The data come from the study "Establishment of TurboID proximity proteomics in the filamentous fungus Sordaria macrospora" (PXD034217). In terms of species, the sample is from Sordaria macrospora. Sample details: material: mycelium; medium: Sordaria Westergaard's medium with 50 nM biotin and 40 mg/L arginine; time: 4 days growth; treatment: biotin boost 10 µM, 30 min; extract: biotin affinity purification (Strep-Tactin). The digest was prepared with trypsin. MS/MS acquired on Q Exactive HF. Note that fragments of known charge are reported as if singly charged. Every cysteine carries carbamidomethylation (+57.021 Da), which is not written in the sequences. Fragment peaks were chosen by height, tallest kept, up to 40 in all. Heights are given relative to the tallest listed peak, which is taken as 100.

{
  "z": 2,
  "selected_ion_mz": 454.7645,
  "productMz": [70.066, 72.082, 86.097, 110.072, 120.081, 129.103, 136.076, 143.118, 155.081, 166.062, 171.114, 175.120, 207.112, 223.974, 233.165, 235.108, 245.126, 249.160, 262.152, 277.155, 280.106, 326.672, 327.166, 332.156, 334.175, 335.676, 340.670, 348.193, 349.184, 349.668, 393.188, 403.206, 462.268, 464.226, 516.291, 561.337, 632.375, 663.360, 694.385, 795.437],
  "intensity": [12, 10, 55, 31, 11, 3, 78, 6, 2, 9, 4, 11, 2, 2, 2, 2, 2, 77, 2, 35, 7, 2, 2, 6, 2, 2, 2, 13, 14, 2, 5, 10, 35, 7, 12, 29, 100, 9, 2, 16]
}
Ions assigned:
m/z 175.120: y1 +R
m/z 262.152: y2 +S
m/z 349.184: y3 +S
m/z 462.268: y4 +I
m/z 561.337: y5 +V
m/z 632.375: y6 +A
m/z 795.437: y7 +Y
m/z 277.155: b2 +LY
m/z 348.193: b3 +A
m/z 245.126: y2-NH3
m/z 332.156: y3-NH3
m/z 249.160: a2
m/z 143.118: AV-CO internal
m/z 171.114: AV internal
m/z 207.112: YA-CO internal
m/z 235.108: YA internal
m/z 334.175: YAV internal
m/z 72.082: immonium V
m/z 86.097: immonium L/I
m/z 136.076: immonium Y
Likeliest peptide: LYAVISSR (high, 99%)
Elemental formula: C41H69N11O12 | Calculated mass: 907.5127 Da | Error: +1.9 ppm | Explained intensity: 79% | Backbone bonds with an ion: 7 of 7 | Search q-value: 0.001 | Protein match: 40S ribosomal protein S8 (SMACR_06264, A0A8S8ZEW7) | Position in protein: 169-176 | Protein's organism: Sordaria macrospora | Residues whose order the peaks leave open: none